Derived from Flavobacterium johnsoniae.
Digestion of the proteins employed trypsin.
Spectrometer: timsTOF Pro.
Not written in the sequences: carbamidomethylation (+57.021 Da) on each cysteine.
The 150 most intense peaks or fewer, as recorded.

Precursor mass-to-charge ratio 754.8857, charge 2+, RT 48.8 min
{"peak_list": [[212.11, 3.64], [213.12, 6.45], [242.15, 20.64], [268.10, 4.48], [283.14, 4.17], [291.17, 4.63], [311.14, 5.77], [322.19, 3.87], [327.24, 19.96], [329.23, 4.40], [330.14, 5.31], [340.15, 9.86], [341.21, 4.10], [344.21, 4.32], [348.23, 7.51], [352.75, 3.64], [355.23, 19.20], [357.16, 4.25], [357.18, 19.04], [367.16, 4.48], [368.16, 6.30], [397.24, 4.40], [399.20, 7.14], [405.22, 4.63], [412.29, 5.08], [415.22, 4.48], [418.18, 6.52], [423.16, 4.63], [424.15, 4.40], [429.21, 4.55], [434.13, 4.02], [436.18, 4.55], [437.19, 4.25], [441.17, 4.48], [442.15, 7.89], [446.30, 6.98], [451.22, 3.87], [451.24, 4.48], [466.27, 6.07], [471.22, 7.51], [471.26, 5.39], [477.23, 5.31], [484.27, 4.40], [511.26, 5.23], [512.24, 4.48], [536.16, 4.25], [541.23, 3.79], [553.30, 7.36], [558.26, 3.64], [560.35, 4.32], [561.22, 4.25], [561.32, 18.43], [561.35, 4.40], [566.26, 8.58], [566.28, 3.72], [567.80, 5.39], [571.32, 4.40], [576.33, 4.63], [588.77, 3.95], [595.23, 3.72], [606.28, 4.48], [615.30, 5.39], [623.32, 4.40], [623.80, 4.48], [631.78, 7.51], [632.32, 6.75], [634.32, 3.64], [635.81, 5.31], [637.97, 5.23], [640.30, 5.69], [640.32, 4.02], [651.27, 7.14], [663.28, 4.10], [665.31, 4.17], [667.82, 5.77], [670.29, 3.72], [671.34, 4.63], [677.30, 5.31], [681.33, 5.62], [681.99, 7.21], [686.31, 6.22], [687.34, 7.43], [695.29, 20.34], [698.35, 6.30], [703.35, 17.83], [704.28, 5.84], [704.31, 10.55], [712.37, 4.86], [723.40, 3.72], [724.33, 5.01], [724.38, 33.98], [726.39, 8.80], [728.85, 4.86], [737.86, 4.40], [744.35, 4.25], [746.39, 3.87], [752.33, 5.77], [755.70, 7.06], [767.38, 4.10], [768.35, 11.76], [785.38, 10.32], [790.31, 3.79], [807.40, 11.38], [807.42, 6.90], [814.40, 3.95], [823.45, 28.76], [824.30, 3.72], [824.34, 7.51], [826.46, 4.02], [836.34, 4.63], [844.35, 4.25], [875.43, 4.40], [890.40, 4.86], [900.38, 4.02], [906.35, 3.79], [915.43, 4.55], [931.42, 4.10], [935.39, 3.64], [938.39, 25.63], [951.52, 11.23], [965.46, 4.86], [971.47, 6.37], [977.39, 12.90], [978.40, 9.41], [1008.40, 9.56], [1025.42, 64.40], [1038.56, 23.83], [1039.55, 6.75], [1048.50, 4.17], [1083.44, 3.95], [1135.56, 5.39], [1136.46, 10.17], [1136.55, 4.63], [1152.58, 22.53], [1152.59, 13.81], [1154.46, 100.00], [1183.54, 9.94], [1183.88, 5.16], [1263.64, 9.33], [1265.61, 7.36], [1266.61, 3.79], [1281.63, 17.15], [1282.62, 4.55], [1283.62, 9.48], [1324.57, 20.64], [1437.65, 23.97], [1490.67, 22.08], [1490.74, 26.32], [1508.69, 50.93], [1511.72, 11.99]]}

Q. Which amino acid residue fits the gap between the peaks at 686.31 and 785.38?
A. The two peaks differ by 99.07; this matches valine (V), residue mass 99.07.

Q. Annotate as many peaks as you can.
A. y4 at 446.30, y5 +N[+0.9840] at 561.32, y6 +Y at 724.38, y7 +V at 823.45, y8 +Q at 951.52, y9 +S at 1038.56, y10 +N at 1152.59, y11 +E at 1281.63, b3 +NLE at 357.18, b4 +N at 471.22, b5 +S at 558.26, b6 +Q at 686.31, b7 +V at 785.38, y9-NH3²⁺ at 511.26, y10-NH3 at 1135.56, y10-H2O²⁺ at 567.80, y11-H2O at 1263.64, y11-H2O²⁺ at 632.32, b3-NH3 at 340.15, b5-NH3 at 541.23, b7-NH3 at 768.35, b8-NH3 at 931.42, int. NSQ at 330.14, int. N[+0.9840]VVT at 415.22, int. NSQV at 429.21, int. VYN[+0.9840]V at 477.23

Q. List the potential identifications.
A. {"NLENSQVYN[+0.9840]VVTK": 0.98}

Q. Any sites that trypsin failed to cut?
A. Missed cleavages: none.

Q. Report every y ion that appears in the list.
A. y4, y5, y6, y7, y8, y9, y10 and y11.